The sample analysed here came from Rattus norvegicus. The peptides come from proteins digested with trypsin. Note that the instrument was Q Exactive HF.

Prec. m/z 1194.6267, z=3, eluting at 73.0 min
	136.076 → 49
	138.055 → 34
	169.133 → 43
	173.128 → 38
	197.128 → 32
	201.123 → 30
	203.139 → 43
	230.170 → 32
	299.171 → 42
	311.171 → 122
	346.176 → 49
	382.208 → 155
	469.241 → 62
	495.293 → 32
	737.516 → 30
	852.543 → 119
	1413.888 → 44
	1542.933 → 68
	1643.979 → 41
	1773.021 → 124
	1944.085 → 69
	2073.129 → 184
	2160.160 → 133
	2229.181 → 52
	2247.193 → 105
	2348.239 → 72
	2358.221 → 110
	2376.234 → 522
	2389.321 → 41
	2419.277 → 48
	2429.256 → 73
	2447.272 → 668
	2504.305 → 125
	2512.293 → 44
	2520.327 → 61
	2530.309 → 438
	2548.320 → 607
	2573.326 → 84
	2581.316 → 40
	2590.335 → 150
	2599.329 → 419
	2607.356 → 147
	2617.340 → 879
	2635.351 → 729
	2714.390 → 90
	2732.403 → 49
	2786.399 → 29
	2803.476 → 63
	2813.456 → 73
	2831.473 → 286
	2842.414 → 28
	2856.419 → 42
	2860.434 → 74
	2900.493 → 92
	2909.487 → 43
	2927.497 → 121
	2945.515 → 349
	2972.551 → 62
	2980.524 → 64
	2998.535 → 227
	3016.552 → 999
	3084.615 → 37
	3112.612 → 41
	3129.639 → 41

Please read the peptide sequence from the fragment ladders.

Precursor neutral mass is 3580.858 Da (m/z 1194.6267, charge state 3+).

b series | from N-terminus | start H+ (1.007):
b1 737.516: +736.509 = K(+304.21) with the terminal +304.21
b2 852.543: +115.027 = D
b4 1413.888: +561.345 = a gap that fits E + K(+304.21) (order open)
b5 1542.933: +129.045 = E
b6 1643.979: +101.046 = T
b7 1773.021: +129.042 = E
b9 1944.085: +171.064 = a gap that fits G + N (order open)
b10 2073.129: +129.044 = E
b11 2160.160: +87.031 = S
b12 2247.193: +87.033 = S
b13 2376.234: +129.041 = E
b14 2447.272: +71.038 = A
b15 2548.320: +101.048 = T
b16 2635.351: +87.031 = S
b17 2732.403: +97.052 = P
b18 2831.473: +99.070 = V
b19 2945.515: +114.042 = N
b20 3016.552: +71.037 = A
b21 3129.639: +113.087 = L/I
Going from the last b ion to the whole peptide (MH+ minus water): 434.22 = a gap that this step does not resolve

Putting the steps together: [+304.2071]-K[+304.2071]D[gap 561.345]ETE[gap 171.064]ESSEATSPVNAL[gap 434.22]. This is not a full sequence. Each L may be isoleucine.

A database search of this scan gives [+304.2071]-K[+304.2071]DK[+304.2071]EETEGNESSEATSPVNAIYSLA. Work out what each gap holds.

K[+304.2071]E accounts for the 561.345 gap (calc. 561.345).
GN accounts for the 171.064 gap (calc. 171.064).
YSLA accounts for the 434.22 gap (calc. 434.217).
Whole peptide: calculated 3580.857 Da, measured 3580.858.

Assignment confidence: confident, 99%
Peaks accounted for: 203.139 y2, 737.516 b1, 852.543 b2, 1413.888 b4, 1542.933 b5, 1643.979 b6, 1773.021 b7, 1944.085 b9, 2073.129 b10, 2160.160 b11, 2247.193 b12, 2376.234 b13, 2447.272 b14, 2548.320 b15, 2635.351 b16, 2732.403 b17, 2831.473 b18, 2945.515 b19, 3016.552 b20, 3129.639 b21, 2229.181 b12-18, 2358.221 b13-18, 2429.256 b14-18, 2530.309 b15-18, 2617.340 b16-18, 2714.390 b17-18, 2813.456 b18-18, 2927.497 b19-18, 2998.535 b20-18, 3112.612 b21-17, 2348.239 a13, 2419.277 a14, 2520.327 a15, 2607.356 a16, 2803.476 a18, 169.133 int(PV-28), 173.128 int(SL-28), 197.128 int(PV), 201.123 int(SL), 299.171 int(NAI), 311.171 int(PVN), 382.208 int(PVNA), 495.293 int(PVNAI), 136.076 imm(Y)